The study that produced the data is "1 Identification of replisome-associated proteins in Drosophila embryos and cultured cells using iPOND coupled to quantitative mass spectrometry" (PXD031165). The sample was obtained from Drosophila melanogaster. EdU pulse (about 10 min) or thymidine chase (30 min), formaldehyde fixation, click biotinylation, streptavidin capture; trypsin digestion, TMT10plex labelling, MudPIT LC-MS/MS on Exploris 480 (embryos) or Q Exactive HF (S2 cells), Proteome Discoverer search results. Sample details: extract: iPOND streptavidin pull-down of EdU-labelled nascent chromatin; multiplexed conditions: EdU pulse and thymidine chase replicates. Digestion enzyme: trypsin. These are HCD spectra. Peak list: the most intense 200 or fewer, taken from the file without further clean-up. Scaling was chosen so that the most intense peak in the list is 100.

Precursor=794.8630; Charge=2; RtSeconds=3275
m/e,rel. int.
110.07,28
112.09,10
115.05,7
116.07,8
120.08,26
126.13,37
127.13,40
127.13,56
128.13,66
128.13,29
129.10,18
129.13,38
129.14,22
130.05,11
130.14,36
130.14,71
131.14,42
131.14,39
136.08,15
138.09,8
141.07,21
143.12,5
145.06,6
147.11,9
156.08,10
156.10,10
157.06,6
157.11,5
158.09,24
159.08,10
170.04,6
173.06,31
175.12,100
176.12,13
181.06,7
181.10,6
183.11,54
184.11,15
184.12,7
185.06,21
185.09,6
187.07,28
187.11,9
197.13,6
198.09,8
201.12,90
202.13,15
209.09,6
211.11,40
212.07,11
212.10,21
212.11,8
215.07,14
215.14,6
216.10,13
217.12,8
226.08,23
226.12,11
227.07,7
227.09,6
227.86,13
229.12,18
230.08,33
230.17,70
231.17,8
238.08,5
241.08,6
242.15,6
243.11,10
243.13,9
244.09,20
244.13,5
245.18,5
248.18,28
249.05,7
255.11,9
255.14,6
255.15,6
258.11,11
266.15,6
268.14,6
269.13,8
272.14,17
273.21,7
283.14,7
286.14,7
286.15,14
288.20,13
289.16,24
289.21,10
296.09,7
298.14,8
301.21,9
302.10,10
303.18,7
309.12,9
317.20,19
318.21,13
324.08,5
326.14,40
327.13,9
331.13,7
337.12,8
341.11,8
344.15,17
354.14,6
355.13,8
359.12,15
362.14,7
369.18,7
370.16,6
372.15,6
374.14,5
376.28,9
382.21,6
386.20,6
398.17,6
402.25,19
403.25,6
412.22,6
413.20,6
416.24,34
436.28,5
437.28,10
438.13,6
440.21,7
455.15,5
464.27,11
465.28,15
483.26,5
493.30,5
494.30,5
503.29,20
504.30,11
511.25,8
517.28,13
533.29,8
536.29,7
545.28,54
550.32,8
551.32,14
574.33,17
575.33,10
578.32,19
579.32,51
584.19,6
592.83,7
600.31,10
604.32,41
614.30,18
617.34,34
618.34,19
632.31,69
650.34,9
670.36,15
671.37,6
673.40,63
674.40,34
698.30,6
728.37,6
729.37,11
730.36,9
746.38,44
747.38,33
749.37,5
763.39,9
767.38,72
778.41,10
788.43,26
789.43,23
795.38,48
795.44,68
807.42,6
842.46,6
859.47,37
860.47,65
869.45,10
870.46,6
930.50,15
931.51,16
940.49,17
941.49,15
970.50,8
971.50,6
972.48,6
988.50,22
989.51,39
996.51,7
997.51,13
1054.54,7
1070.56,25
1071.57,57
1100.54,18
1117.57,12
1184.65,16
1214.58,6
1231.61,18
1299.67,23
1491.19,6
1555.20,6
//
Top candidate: DGGENQELENTLNR
Probability: 99%
Also possible: -
Mods: none; Monoisotopic mass: 1587.7125 Da; Precursor mass error: -0.7 ppm; Matched intensity: 32%; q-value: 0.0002; Protein: RH08992p (BcDNA:RH08992, Q8SXX0); Position in protein: 147-160; Species: Drosophila melanogaster; Precursor neutral mass: 1587.711 Da
Peak annotations: 175.12 = y1, 130.14 = reporter ion, 128.13 = reporter ion, 127.13 = reporter ion, 746.38 = y6, 131.14 = reporter ion, 127.13 = reporter ion, 131.14 = reporter ion, 129.13 = reporter ion, 859.47 = y7, 126.13 = reporter ion, 130.14 = reporter ion, 617.34 = y5, 230.08 = b3, 747.38 = y6 13C, 173.06 = b2, 128.13 = reporter ion, 289.16 = y2, 158.09 = y1-17, 226.08 = int GGE-18, 129.14 = reporter ion, 988.50 = y8, 244.09 = int GGE, 503.29 = y4, 618.34 = y5 13C, 402.25 = y3, 272.14 = y2-17, 359.12 = b4, 176.12 = y1 13C, 212.07 = b3-18, 504.30 = y4 13C, 600.31 = y5-17, 112.09 = imm R-17, 970.50 = y8-18, 341.11 = b4-18, 331.13 = a4, 354.14 = int ENQ-18, 971.50 = y8-18 13C, 145.06 = a2, 372.15 = int ENQ, 227.09 = int GGE-18 13C, 403.25 = y3 13C, 584.19 = b6-17, 728.37 = y6-18, 455.15 = b5-18, 157.11 = y1-18